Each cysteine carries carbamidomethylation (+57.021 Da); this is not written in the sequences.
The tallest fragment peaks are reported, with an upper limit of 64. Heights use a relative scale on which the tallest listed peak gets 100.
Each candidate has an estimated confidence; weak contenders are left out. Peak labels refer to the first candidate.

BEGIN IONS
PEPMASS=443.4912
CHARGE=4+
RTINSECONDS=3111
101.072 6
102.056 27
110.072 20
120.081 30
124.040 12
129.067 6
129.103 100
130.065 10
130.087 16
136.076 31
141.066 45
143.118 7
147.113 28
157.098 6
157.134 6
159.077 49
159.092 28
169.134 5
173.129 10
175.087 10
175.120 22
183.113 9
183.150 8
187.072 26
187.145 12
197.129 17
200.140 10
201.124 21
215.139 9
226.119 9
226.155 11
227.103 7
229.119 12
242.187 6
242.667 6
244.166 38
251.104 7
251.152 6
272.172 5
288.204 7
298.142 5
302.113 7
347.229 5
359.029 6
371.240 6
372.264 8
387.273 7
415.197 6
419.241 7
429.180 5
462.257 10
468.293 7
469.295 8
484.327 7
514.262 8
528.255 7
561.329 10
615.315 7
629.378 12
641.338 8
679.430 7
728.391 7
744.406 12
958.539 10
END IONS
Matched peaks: 147.113 (y1 +K); 244.166 (y2 +P); 372.264 (y3 +K); 629.378 (y5 +WA); 744.406 (y6 +D); 958.539 (y8 +TL); 187.072 (b2 +GE); 129.103 (y1-H2O); 130.087 (y1-NH3); 226.155 (y2-H2O); 159.077 (a2); 415.197 (int. LDW); 102.056 (E immonium); 159.092 (W immonium)
Top hit: GEIDGNKVTLDWAKPK (confidence 0.90)
Modified residues: none
Formula: C79H127N21O25
Calculated mass: 1769.9312 Da
Error: +2.5 ppm
Source protein: Nucleolin (NCL, P19338)
Location: 633-648

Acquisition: This sample is of Homo sapiens origin. Recorded for this sample: material: colon tissue; method: LC-MS/MS, Q Exactive HF. Acquired with HCD fragmentation.